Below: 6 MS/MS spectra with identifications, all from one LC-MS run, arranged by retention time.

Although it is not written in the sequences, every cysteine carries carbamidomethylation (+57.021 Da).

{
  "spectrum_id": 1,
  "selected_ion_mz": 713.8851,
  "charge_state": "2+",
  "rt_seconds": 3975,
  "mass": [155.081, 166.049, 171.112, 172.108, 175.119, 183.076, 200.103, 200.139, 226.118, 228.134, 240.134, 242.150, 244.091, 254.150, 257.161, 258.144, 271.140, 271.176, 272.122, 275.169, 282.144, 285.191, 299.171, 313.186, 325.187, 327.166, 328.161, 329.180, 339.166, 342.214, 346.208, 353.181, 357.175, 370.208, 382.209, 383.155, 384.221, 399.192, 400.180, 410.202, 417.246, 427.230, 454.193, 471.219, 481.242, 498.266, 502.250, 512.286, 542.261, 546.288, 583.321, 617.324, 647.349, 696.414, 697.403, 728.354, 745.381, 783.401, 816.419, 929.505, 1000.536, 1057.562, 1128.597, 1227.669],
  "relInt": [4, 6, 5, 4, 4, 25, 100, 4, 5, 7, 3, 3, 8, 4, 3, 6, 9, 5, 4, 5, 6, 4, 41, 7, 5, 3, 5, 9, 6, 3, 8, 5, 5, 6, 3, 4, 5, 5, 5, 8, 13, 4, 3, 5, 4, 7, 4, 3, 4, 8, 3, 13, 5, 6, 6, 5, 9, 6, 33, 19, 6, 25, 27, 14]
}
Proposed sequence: AQVAGAIAQAEAAQK [very strong, 99%]
Calculated mass: 1425.7576 Da | Bonds covered: 12 of 14 | Taxon: Ruegeria pomeroyi
Annotation: b2 200.103, b3 299.171, y8 816.419, y12 1128.597, b2-NH3 183.076, y11 1057.562, y9 929.505, y13 1227.669, y4 417.246, y6 617.324, internal AQA 271.140, y3-NH3 329.180, y7 745.381, y5 546.288, b5-NH3 410.202, y3 346.208, internal IAQ 313.186, internal QV 228.134, b6 498.266, y10 1000.536, y2-NH3 258.144, b4 370.208, b3-NH3 282.144, y7-NH3 728.354, internal AIAQ 384.221, y2 275.169, a3 271.176, internal VA 171.112, internal AQAE 400.180, b4-NH3 353.181, internal AEA 272.122, b6-NH3 481.242, b5 427.230, a2 172.108, internal QV-CO 200.139, internal GAI 242.150, y2-H2O 257.161, a4 342.214

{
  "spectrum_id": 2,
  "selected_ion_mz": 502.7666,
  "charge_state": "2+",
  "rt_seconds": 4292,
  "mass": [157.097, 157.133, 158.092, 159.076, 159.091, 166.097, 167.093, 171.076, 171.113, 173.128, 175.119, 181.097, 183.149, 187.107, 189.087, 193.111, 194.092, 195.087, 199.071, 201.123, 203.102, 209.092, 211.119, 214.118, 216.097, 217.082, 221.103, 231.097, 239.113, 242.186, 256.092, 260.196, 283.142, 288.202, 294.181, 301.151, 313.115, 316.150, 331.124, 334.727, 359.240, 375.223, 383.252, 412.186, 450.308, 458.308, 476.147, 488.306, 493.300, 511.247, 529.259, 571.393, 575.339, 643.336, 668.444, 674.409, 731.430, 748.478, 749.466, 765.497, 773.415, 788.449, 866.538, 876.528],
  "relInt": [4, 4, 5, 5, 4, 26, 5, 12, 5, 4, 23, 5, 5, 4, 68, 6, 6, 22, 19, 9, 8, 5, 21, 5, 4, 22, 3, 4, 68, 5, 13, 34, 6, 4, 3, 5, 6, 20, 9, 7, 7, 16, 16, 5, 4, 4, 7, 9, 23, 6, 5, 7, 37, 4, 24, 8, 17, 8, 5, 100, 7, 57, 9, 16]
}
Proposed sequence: DTGGVSLDLK [very strong, 99%]
Calculated mass: 1003.5186 Da | Bonds covered: 7 of 9 | Taxon: Ruegeria pomeroyi
Annotation: a2 189.087, y8 788.449, y5 575.339, y2 260.196, b2 217.082, internal SLD 316.150, b2-H2O 199.071, y7 731.430, y3 375.223, b3-H2O 256.092, y4 488.306, b4 331.124, y6 674.409, b4-H2O 313.115, internal GGVS 301.151, b5-H2O 412.186, y2-H2O 242.186, internal GGV 214.118, internal TGG 216.097
Further peaks fit a co-eluting peptide: HTPPLGLLR, 2+, precursor 502.31. Ions: y1 175.119, b2 239.113, y2 288.202, y4 458.308, y5 571.393, y6 668.444, y7 765.497, y8 866.538

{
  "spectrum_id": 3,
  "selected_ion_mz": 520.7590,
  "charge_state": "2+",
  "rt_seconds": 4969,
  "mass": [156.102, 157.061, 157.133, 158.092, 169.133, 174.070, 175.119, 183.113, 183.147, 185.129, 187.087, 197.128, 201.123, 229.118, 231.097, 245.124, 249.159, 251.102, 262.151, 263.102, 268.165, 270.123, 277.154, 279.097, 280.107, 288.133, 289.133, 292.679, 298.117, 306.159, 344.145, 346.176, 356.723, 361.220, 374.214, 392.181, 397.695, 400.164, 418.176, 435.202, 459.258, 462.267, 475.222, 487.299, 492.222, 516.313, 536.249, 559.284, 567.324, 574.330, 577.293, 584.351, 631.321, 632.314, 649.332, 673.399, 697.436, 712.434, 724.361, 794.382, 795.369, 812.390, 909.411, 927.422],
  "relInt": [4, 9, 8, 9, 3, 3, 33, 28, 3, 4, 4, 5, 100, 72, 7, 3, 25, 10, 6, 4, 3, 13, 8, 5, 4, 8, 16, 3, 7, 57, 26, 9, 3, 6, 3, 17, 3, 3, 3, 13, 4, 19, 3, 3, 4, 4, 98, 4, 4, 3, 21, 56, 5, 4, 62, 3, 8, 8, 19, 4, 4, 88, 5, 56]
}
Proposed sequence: LDYLTEMR [very strong, 99%]
Calculated mass: 1039.5008 Da | Bonds covered: 7 of 7 | Taxon: Ruegeria pomeroyi
Annotation: a2 201.123, y4 536.249, y6 812.390, b2 229.118, y5 649.332, y2 306.159, y7 927.422, y1 175.119, internal YL-CO 249.159, b3 392.181, y2-NH3 289.133, y3 435.202, internal DY-CO 251.102, y1-NH3 158.092, internal YL 277.154, internal TE 231.097, y5-H2O 631.321, internal DY 279.097, y7-H2O 909.411, y6-NH3 795.369, y6-H2O 794.382, y3-NH3 418.176, internal LTEM 475.222, y6-H2O++ 397.695
Further peaks fit a co-eluting peptide: DIDIPLAQR, 2+, precursor 520.79. Ions: b3 344.145, y3 374.214, y4 487.299, y5 584.351, y6 697.436

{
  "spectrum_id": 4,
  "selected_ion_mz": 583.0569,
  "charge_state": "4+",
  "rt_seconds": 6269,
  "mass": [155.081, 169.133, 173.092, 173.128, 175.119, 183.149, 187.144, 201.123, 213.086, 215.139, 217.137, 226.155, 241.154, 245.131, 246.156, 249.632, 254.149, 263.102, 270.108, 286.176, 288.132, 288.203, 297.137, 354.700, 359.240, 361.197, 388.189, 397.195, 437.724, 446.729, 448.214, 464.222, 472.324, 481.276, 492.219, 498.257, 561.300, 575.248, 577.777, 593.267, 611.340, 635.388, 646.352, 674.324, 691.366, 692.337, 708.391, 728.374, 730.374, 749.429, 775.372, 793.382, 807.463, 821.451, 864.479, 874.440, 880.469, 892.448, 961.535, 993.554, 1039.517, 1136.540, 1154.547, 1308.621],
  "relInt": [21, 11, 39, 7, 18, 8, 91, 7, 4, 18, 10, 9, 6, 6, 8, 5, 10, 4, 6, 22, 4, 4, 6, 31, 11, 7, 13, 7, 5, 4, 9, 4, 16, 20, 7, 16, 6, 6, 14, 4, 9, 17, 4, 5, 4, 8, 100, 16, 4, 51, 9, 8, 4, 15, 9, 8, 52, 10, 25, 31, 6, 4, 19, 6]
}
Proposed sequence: TLPAGEHTVTVFDPGVPLHWR [strong, 90%]
Calculated mass: 2328.2015 Da | Bonds covered: 9 of 20 | Taxon: Ruegeria pomeroyi
Annotation: y5 708.391, a2 187.144, y5++ 354.700, y8 961.535, y8++ 481.276, y1 175.119, b2 215.139, y3 498.257, internal PGV 254.149, y4 611.340, y7 864.479, y2 361.197, internal PAGEH 492.219, internal DPG 270.108, y3++ 249.632, y5-NH3 691.366, y6 807.463, internal PAGEHT 593.267

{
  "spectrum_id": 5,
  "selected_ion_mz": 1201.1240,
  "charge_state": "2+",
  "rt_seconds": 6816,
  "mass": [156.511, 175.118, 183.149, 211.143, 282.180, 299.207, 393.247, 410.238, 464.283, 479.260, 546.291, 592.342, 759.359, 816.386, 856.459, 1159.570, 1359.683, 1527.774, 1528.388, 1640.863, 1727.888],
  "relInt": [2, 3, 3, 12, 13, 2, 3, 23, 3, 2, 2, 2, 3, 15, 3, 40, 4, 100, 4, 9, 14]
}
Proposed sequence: YTPLAQSLPATVPFVGPETQER [strong, 90%]
Calculated mass: 2400.2325 Da | Bonds covered: 9 of 21 | Taxon: Ruegeria pomeroyi
Annotation: y14 1527.774, y10 1159.570, internal PLAQ 410.238, y7 816.386, y16 1727.888, internal PLA 282.180, internal PL 211.143, y15 1640.863, y12 1359.683, y1 175.118, internal PL-CO 183.149, b8-H2O 856.459, y6 759.359, b5 546.291

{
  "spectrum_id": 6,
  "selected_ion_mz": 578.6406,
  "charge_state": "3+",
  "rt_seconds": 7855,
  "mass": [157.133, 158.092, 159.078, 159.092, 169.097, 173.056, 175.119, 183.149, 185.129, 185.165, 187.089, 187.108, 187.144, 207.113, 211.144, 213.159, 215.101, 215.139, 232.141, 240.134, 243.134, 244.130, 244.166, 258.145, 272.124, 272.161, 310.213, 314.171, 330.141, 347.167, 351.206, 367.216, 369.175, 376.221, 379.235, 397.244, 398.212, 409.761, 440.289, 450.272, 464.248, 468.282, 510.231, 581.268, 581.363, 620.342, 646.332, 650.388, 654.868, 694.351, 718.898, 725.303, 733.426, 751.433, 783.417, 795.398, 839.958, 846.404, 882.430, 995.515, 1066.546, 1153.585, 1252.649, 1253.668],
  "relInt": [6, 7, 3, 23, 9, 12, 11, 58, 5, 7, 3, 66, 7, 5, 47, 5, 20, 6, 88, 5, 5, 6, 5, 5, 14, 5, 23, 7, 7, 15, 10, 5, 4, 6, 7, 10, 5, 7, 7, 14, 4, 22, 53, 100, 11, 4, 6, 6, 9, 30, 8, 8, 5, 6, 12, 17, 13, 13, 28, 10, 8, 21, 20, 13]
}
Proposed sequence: GDVPIVSALSTLAYDGR [very strong, 99%]
Calculated mass: 1732.8996 Da | Bonds covered: 15 of 16 | Taxon: Ruegeria pomeroyi
Annotation: y5 581.268, y2 232.141, internal VS 187.108, internal PI-CO 183.149, y4 510.231, internal PI 211.144, y6 694.351, y8 882.430, internal VPI 310.213, internal PIVSA 468.282, y11 1153.585, y12 1252.649, internal DV 215.101, y7 795.398, y3 347.167, b3 272.124, b2 173.056, internal PIVSAL 581.363, y1 175.119, y9 995.515, internal PIVS 397.244, internal VS-H2O 169.097, y10 1066.546, internal TL-CO 187.144, y3-NH3 330.141, y1-NH3 158.092, internal IV-CO 185.165, internal TL 215.139, a3 244.130, internal AL-CO 157.133, internal VSA 258.145, internal VSA-H2O 240.134, internal SAL 272.161, internal AL 185.129, internal IV 213.159, b4 369.175, b5-H2O 464.248, internal SA 159.078

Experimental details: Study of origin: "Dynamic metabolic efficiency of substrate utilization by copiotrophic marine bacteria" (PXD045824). Species listed for the study: Alteromonas macleodii and Ruegeria pomeroyi DSS-3. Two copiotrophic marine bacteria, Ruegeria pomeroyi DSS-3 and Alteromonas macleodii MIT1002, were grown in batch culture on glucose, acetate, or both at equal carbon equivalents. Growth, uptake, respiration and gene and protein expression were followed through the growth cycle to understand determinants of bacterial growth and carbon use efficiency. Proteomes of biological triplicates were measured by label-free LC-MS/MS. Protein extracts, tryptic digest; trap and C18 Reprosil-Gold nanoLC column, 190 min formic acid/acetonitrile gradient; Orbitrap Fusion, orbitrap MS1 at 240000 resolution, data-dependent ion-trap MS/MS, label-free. Sample details: strain: DSS-3; material: cells; medium: acetate. The proteins had been digested by trypsin. Data acquired on Orbitrap Fusion.